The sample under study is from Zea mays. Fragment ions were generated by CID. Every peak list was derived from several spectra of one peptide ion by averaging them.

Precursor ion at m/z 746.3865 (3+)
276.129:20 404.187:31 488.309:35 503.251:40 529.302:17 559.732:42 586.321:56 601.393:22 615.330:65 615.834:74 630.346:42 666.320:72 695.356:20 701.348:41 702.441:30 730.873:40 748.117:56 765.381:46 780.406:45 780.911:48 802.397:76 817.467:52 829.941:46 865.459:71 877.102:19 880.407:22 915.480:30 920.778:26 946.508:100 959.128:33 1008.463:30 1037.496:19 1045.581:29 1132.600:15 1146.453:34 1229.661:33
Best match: FQQVYVDQPSVEDTISILR (confident)
Mods: none
Bonds covered: 14 of 18
What each peak is: {"488.31": "y4", "601.39": "y5", "702.44": "y6", "817.47": "y7", "946.51": "y8", "1045.58": "y9", "1132.60": "y10", "1229.66": "y11", "615.33": "y11++", "276.13": "b2", "404.19": "b3", "503.25": "b4", "666.32": "b5", "765.38": "b6", "880.41": "b7", "1008.46": "b8", "615.83": "y11++ iso1"}